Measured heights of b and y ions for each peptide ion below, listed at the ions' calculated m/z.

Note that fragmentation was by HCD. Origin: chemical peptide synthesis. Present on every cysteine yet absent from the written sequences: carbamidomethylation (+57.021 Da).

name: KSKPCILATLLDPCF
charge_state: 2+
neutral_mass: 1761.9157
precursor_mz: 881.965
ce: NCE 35
moz: [166.086, 216.134, 326.117, 344.229, 423.170, 500.286, 538.197, 556.828, 601.313, 670.884, 714.397, 827.481, 898.518, 999.566, 1112.650, 1225.734, 1340.761]
ab: [2, 4, 56, 7, 100, 3, 10, 2, 2, 3, 9, 10, 8, 7, 8, 7, 17]
assignment: ["y1", "b2", "y2", "b3", "y3", "b9^2+", "y4", "b10^2+", "b5", "b12^2+", "b6", "b7", "b8", "b9", "b10", "b11", "b12"]

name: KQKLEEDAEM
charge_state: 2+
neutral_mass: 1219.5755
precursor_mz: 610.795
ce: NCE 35
moz: [150.058, 257.161, 279.101, 314.195, 350.138, 378.716, 385.256, 436.230, 471.748, 498.340, 536.269, 627.382, 756.425, 871.452, 942.489, 964.429, 1071.532]
ab: [100, 16, 11, 1, 2, 10, 11, 23, 18, 10, 18, 12, 17, 12, 24, 4, 15]
assignment: ["y1", "b2", "y2", "b5^2+", "y3", "b6^2+", "b3", "b7^2+", "b8^2+", "b4", "b9^2+", "b5", "b6", "b7", "b8", "y8", "b9"]

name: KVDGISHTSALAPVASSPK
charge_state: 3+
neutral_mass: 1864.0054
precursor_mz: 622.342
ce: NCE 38
moz: [147.113, 228.171, 244.166, 331.198, 343.198, 369.201, 400.219, 418.230, 419.725, 463.241, 489.267, 498.759, 513.303, 555.301, 588.335, 590.820, 600.335, 633.346, 639.346, 685.388, 737.394, 756.425, 811.431, 819.428, 838.442, 859.957, 869.509, 925.474, 940.546, 996.511, 1027.578, 1109.595, 1128.626, 1180.632]
ab: [16, 8, 87, 35, 29, 22, 6, 24, 15, 16, 47, 23, 7, 9, 20, 10, 17, 3, 2, 100, 14, 38, 1, 3, 6, 1, 19, 1, 14, 10, 24, 3, 12, 8]
assignment: ["y1", "b2", "y2", "y3", "b3", "b7^2+", "b4", "y4", "b8^2+", "b9^2+", "y5", "b10^2+", "b5", "b11^2+", "y6", "b12^2+", "b6", "y13^2+", "b13^2+", "y7", "b7", "y8", "b17^2+", "y17^2+", "b8", "b18^2+", "y9", "b9", "y10", "b10", "y11", "b11", "y12", "b12"]

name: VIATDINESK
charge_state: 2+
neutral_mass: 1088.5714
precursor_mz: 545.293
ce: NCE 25
moz: [213.160, 234.145, 284.197, 363.187, 385.245, 439.217, 477.230, 495.759, 500.271, 590.314, 705.341, 806.389, 877.426, 990.510]
ab: [70, 3, 12, 1, 2, 3, 4, 4, 1, 5, 8, 19, 100, 5]
assignment: ["b2", "y2", "b3", "y3", "b4", "y8^2+", "y4", "y9^2+", "b5", "y5", "y6", "y7", "y8", "y9"]

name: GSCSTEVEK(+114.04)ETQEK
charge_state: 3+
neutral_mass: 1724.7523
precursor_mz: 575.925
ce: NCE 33
moz: [145.061, 147.113, 276.155, 305.091, 404.214, 438.725, 503.246, 505.262, 552.780, 617.302, 622.214, 634.304, 667.825, 711.341, 721.282, 791.357, 876.442, 1005.485, 1104.553, 1233.596, 1334.643]
ab: [43, 23, 28, 12, 13, 39, 13, 80, 29, 18, 5, 100, 15, 45, 5, 25, 74, 99, 58, 22, 9]
assignment: ["b2", "y1", "y2", "b3", "y3", "y6^2+", "y7^2+", "y4", "y8^2+", "y9^2+", "b6", "y5", "y10^2+", "y11^2+", "b7", "y12^2+", "y6", "y7", "y8", "y9", "y10"]

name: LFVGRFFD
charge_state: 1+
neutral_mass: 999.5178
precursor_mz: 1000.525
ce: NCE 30
moz: [261.160, 281.113, 360.228, 417.250, 428.182, 573.351, 584.283, 641.304, 720.419, 740.373, 867.488]
ab: [63, 12, 22, 8, 10, 80, 9, 18, 28, 15, 100]
assignment: ["b2", "y2", "b3", "b4", "y3", "b5", "y4", "y5", "b6", "y6", "b7"]

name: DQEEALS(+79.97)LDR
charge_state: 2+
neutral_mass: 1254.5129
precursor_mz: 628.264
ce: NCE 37
moz: [175.119, 244.093, 290.146, 373.135, 403.230, 570.228, 754.349]
ab: [99, 100, 21, 27, 21, 14, 15]
assignment: ["y1", "b2", "y2", "b3", "y3", "y4", "y6"]